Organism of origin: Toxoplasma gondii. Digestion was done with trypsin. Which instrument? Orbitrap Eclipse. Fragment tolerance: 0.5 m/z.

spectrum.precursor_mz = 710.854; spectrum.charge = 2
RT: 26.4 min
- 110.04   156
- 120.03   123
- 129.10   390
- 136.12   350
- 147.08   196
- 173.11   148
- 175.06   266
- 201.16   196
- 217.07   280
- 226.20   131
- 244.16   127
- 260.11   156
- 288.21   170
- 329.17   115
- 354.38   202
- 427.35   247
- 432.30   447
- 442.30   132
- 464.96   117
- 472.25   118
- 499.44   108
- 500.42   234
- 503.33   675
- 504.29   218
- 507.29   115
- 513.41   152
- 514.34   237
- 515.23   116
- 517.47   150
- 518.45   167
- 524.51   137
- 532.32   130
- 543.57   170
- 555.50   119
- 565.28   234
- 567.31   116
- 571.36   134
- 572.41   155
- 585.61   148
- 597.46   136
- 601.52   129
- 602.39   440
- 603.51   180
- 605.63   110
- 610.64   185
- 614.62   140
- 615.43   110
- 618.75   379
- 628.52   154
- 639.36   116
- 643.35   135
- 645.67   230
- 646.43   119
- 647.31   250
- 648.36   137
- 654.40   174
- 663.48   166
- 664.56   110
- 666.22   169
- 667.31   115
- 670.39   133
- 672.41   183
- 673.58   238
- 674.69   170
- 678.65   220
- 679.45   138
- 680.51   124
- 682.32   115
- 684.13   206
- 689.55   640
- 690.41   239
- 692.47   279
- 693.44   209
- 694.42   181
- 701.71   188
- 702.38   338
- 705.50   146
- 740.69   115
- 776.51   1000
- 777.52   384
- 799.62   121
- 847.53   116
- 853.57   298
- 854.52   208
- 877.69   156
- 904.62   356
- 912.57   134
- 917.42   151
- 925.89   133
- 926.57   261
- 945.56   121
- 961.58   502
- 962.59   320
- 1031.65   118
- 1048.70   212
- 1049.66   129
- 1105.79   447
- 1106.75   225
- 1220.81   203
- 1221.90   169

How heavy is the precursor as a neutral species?
Neutral mass: 1419.693 Da; formula: (m/z − 1.00728) × 2.

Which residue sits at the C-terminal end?
R = arginine.

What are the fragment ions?
y1 +R at 175.06, y4 +GSL at 432.30, y5 +A at 503.33, y6 +V at 602.39, y7 +S at 689.55, y8 +S at 776.51, y9 +Q at 904.62, y10 +G at 961.58, y11 +S at 1048.70, y12 +G at 1105.79, y14(2+) +SD at 654.40, b2 +LS at 201.16, y7-NH3 at 672.41, b5-H2O at 442.30, a2 at 173.11, a3 or y2 at 288.21, y5 iso1 at 504.29, y6 iso1 at 603.51, y7 iso1 at 690.41, y8 iso1 at 777.52, y10 iso1 at 962.59, y11 iso1 at 1049.66, y12 iso1 at 1106.75

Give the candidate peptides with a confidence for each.
1. LSDGSGQSSVAGSLR: 0.99

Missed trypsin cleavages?
None present.

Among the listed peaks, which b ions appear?
b2.

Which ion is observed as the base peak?
Ion: y8. m/z: 776.51. Corresponds to the last 8 residues (SSVAGSLR), charge 1+.